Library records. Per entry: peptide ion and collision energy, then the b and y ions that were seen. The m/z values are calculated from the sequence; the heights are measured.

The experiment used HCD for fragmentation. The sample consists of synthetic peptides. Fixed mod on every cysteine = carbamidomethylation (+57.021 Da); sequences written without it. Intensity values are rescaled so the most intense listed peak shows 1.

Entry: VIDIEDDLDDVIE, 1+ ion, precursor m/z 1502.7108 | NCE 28
213.160[0.11] "b(2)"
328.187[0.49] "b(3)"
441.271[0.27] "b(4)"
570.313[0.28] "b(5)"
685.340[0.28] "b(6)"
800.367[0.85] "b(7)"
913.451[0.36] "b(8)"
1028.478[0.30] "b(9)"
1143.505[1.00] "b(10)"
1242.574[0.22] "b(11)"
1355.658[0.07] "b(12)"

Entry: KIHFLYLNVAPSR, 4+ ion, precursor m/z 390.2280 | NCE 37
175.119[0.42] "y(1)"
180.106[0.05] "y(3)++"
242.186[0.02] "b(2)"
262.151[0.13] "y(2)"
320.202[0.04] "b(5)++"
359.204[1.00] "y(3)"
379.245[0.04] "b(3)"
401.734[0.08] "b(6)++"
430.241[0.14] "y(4)"
458.276[0.05] "b(7)++"
515.298[0.02] "b(8)++"
526.314[0.05] "b(4)"
529.309[0.03] "y(5)"
639.398[0.07] "b(5)"
802.461[0.11] "b(6)"
915.545[0.05] "b(7)"
1029.588[0.03] "b(8)"

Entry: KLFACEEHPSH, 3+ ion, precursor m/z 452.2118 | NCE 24
156.077[0.30] "y(1)"
239.114[0.07] "y(4)++"
242.186[0.10] "b(2)"
243.109[0.04] "y(2)"
303.635[0.12] "y(5)++"
340.162[0.32] "y(3)"
368.156[0.02] "y(6)++"
389.255[0.02] "b(3)"
448.172[0.20] "y(7)++"
460.292[0.04] "b(4)"
477.220[0.08] "y(4)"
483.690[0.27] "y(8)++"
508.237[0.16] "b(8)++"
557.225[1.00] "y(9)++"
600.279[0.06] "b(10)++"
606.263[0.06] "y(5)"
613.767[0.65] "y(10)++"
735.306[0.04] "y(6)"
749.365[0.06] "b(6)"
878.408[0.04] "b(7)"
895.336[0.12] "y(7)"
966.373[0.11] "y(8)"

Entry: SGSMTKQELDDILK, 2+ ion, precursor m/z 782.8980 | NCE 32
145.061[0.20] "b(2)"
147.113[0.85] "y(1)"
232.093[0.40] "b(3)"
260.197[1.00] "y(2)"
373.281[0.18] "y(3)"
464.181[0.23] "b(5)"
488.308[0.40] "y(4)"
551.311[0.15] "y(9)++"
596.761[0.32] "b(11)++"
601.835[0.17] "y(10)++"
603.335[0.35] "y(5)"
716.419[0.28] "y(6)"
720.334[0.22] "b(7)"
739.382[0.13] "y(13)++"
845.461[0.27] "y(7)"
849.377[0.17] "b(8)"
962.461[0.30] "b(9)"
973.520[0.40] "y(8)"
1077.488[0.22] "b(10)"
1101.615[0.28] "y(9)"
1192.515[0.88] "b(11)"
1202.663[0.45] "y(10)"
1305.599[0.32] "b(12)"
1418.683[0.13] "b(13)"

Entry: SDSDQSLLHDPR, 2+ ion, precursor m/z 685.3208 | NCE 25
175.119[0.02] "y(1)"
272.172[1.00] "y(2)"
483.262[0.02] "y(8)++"
524.258[0.04] "y(4)"
584.291[0.05] "y(10)++"
637.342[0.03] "y(5)"
733.300[0.01] "b(7)"
750.426[0.02] "y(6)"
837.458[0.03] "y(7)"
846.384[0.01] "b(8)"
983.443[0.02] "b(9)"
1098.470[0.48] "b(10)"

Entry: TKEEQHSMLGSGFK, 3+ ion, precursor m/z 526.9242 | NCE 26
147.113[0.08] "y(1)"
230.150[0.14] "b(2)"
351.203[0.01] "y(3)"
359.193[0.04] "b(3)"
377.180[0.13] "b(6)++"
420.696[0.11] "b(7)++"
482.239[0.07] "y(9)++"
486.216[0.07] "b(8)++"
488.235[0.05] "b(4)"
495.256[0.16] "y(5)"
542.758[0.04] "b(9)++"
546.269[0.06] "y(10)++"
608.340[0.16] "y(6)"
610.790[0.09] "y(11)++"
616.294[0.05] "b(5)"
643.296[0.06] "b(12)++"
675.311[1.00] "y(12)++"
716.830[0.04] "b(13)++"
739.381[0.25] "y(7)"
753.353[0.03] "b(6)"
826.413[0.24] "y(8)"
963.472[0.03] "y(9)"

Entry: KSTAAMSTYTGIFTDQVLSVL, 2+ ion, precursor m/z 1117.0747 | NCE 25
216.134[0.03] "b(2)"
231.170[0.14] "y(2)"
317.182[0.04] "b(3)"
318.202[0.07] "y(3)"
388.219[0.08] "b(4)"
431.286[0.21] "y(4)"
459.256[0.18] "b(5)"
530.355[0.06] "y(5)"
590.297[0.34] "b(6)"
606.800[0.04] "b(12)++"
658.413[0.04] "y(6)"
677.329[0.15] "b(7)"
680.334[0.06] "b(13)++"
730.858[0.07] "b(14)++"
778.376[0.15] "b(8)"
788.372[0.13] "b(15)++"
852.401[0.62] "b(16)++"
874.488[0.08] "y(8)"
901.935[1.00] "b(17)++"
941.440[0.30] "b(9)"
958.477[0.27] "b(18)++"
1001.993[0.25] "b(19)++"
1021.556[0.13] "y(9)"
1051.527[0.15] "b(20)++"
1099.509[0.08] "b(11)"
1191.662[0.01] "y(11)"
1212.593[0.46] "b(12)"
1292.710[0.03] "y(12)"
1359.661[0.11] "b(13)"
1460.709[0.01] "b(14)"

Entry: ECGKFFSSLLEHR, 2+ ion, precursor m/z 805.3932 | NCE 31
175.119[0.37] "y(1)"
290.081[0.24] "b(2)"
312.178[0.63] "y(2)"
347.102[0.08] "b(3)"
441.220[0.23] "y(3)"
475.197[0.07] "b(4)"
494.764[0.01] "y(8)++"
554.305[0.20] "y(4)"
568.298[0.03] "y(9)++"
622.265[0.22] "b(5)"
632.346[0.13] "y(10)++"
660.857[0.20] "y(11)++"
667.389[0.13] "y(5)"
740.872[0.20] "y(12)++"
754.421[0.30] "y(6)"
769.334[0.10] "b(6)"
841.453[0.75] "y(7)"
856.366[0.03] "b(7)"
988.521[0.90] "y(8)"
1056.482[0.02] "b(9)"
1135.589[1.00] "y(9)"
1169.566[0.02] "b(10)"
1263.684[0.05] "y(10)"
1298.609[0.02] "b(11)"
1320.706[0.18] "y(11)"
1435.667[0.03] "b(12)"

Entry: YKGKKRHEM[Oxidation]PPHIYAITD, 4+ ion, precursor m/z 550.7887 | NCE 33
134.045[0.61] "y(1)"
235.092[0.49] "y(2)"
292.166[0.06] "b(2)"
465.240[0.01] "y(8)++"
502.598[0.66] "b(12)+++"
514.293[0.01] "b(8)++"
540.293[0.53] "b(13)+++"
587.811[0.02] "b(9)++"
594.647[0.75] "b(14)+++"
618.326[1.00] "b(15)+++"
636.338[0.02] "b(10)++"
656.021[0.03] "b(16)+++"
684.864[0.02] "b(11)++"
689.703[0.02] "b(17)+++"
753.393[0.86] "b(12)++"
809.935[0.18] "b(13)++"
891.467[0.05] "b(14)++"
926.986[0.17] "b(15)++"
983.528[0.02] "b(16)++"

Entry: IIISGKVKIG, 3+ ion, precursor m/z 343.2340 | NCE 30
189.123[0.14] "y(2)"
227.175[0.31] "b(2)"
272.694[0.03] "y(5)++"
301.205[0.13] "y(6)++"
317.218[0.39] "y(3)"
344.721[0.67] "y(7)++"
401.263[0.35] "y(8)++"
416.287[0.21] "y(4)"
420.289[0.01] "b(8)++"
457.805[0.07] "y(9)++"
544.382[0.06] "y(5)"
601.403[0.22] "y(6)"
688.435[1.00] "y(7)"
801.519[0.11] "y(8)"

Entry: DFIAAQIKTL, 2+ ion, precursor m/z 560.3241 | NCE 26
132.102[0.11] "y(1)"
233.150[0.28] "y(2)"
263.103[0.75] "b(2)"
361.245[0.28] "y(3)"
376.187[0.29] "b(3)"
429.276[0.13] "y(8)++"
447.224[0.22] "b(4)"
474.329[0.10] "y(4)"
494.777[0.04] "b(9)++"
518.261[0.11] "b(5)"
602.387[0.14] "y(5)"
646.320[0.11] "b(6)"
673.424[0.54] "y(6)"
744.461[1.00] "y(7)"
759.404[0.17] "b(7)"
857.545[0.40] "y(8)"
988.546[0.13] "b(9)"

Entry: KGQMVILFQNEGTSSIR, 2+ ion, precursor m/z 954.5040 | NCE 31
175.119[0.15] "y(1)"
186.124[0.04] "b(2)"
288.203[0.03] "y(2)"
314.182[0.16] "b(3)"
445.223[0.06] "b(4)"
544.291[0.42] "b(5)"
620.336[0.23] "y(6)"
657.375[0.37] "b(6)"
749.379[0.09] "y(7)"
770.459[0.29] "b(7)"
863.422[0.25] "y(8)"
917.528[0.12] "b(8)"
991.480[0.48] "y(9)"
1045.586[0.05] "b(9)"
1138.549[0.82] "y(10)"
1251.633[1.00] "y(11)"
1364.717[0.84] "y(12)"
1463.785[0.29] "y(13)"
1594.826[0.14] "y(14)"